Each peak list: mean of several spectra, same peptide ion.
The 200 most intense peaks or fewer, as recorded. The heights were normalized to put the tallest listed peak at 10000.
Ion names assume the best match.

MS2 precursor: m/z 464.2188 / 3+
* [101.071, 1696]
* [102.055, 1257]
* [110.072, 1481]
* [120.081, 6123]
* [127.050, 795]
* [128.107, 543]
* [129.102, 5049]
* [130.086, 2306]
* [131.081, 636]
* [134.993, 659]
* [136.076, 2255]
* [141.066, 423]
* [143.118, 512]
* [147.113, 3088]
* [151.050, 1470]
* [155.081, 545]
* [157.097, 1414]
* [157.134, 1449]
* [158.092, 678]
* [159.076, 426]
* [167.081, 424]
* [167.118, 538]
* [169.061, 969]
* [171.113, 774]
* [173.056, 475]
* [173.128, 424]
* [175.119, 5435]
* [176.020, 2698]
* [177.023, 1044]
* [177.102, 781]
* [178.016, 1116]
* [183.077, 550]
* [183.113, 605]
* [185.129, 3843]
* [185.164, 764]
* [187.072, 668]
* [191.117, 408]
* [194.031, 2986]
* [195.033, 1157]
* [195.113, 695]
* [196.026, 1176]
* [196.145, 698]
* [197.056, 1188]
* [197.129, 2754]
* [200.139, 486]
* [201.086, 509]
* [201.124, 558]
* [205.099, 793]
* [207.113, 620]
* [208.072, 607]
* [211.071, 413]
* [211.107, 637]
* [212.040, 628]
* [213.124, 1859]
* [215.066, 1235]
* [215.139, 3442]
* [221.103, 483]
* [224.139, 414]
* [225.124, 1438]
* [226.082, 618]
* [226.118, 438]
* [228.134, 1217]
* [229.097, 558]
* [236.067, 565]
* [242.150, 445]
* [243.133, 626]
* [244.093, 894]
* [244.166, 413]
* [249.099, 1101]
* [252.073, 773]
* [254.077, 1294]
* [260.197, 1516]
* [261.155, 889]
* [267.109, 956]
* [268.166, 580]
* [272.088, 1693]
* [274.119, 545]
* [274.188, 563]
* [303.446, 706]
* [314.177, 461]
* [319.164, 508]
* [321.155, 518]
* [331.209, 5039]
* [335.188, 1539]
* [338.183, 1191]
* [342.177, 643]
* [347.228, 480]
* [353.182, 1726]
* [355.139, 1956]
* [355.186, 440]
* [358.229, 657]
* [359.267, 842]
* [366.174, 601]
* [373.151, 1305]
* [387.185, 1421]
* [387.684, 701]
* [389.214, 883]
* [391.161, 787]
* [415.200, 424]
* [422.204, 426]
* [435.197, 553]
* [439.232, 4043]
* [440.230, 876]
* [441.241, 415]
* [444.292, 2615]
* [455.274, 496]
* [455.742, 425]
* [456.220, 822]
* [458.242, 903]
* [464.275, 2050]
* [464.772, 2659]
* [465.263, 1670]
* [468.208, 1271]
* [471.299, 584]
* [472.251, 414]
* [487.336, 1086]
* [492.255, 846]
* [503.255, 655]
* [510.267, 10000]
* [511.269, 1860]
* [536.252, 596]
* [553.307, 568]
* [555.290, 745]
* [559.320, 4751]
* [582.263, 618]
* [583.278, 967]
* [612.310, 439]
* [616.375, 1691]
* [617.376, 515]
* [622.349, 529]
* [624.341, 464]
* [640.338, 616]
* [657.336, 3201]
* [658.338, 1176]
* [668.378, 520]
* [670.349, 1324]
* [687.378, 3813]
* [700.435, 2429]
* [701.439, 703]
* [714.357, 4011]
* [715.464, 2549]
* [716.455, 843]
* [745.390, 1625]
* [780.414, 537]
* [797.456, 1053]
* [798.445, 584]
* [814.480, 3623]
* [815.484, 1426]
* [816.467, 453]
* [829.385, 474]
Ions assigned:
175.119,y1 +R
389.214,y3 +VD
195.113,y3(2+)
536.252,y4 +M(+15.99)
267.109,b2 +EH
366.174,b3 +V
158.092,y1-NH3
472.251,y4-CH4SO
387.185,y7-H2O(2+)
249.099,b2-H2O
435.197,b4-H2O
582.263,b5-H2O
102.055,a1
338.183,a3
110.072,imm H
120.081,imm F
387.684,y7-H2O(2+) 13C
First choice: EHVSFPGTM(+15.99)VDR (0.90)
Mods: oxidation on M9
Elemental formula: C59H91N17O20S
Protein: Uncharacterized oxidoreductase YeiQ (yeiQ, P33029)
Position in protein: 216-227
Taxon: Escherichia coli
Order not fixed by the main ion series: E1-H2, S4-T8, V10-D11

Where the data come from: In terms of species, the sample is from Escherichia coli. Spectra were acquired by HCD fragmentation.